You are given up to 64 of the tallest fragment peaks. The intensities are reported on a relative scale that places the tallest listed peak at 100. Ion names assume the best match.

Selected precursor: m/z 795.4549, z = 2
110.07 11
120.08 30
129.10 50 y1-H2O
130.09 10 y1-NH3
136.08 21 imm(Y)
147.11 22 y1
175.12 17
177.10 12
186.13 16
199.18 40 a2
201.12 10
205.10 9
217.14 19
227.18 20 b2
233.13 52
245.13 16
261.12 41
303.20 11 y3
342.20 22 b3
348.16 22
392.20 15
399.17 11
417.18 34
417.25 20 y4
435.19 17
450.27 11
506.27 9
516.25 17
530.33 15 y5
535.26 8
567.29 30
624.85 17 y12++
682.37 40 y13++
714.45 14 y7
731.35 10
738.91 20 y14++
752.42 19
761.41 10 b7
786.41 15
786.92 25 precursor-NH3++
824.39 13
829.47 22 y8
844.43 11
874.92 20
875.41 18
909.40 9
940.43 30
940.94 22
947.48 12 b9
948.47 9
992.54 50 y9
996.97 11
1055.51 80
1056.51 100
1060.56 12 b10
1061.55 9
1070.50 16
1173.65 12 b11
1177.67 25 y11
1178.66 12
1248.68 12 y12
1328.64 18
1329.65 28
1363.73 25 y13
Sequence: LIDAGKYDAIINGVK 99%
Mods: none; Molecular formula: C72H120N18O22; Calculated mass: 1588.8825 Da; Precursor error: +8.0 ppm; Backbone bonds with an ion: 12 of 14; Protein's organism: Acididesulfobacillus acetoxydans; Neutral mass: 1588.895 Da; Residues whose order the peaks leave open: G5-K6, G13-V14

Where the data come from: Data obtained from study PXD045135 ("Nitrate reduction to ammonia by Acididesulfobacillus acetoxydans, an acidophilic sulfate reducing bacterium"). The sample material stems from Acididesulfobacillus acetoxydans. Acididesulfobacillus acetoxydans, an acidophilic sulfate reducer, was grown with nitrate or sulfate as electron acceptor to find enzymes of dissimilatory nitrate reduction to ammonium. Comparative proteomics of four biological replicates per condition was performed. Cleavage enzyme: trypsin. Data were collected with HCD fragmentation on Orbitrap Exploris 480.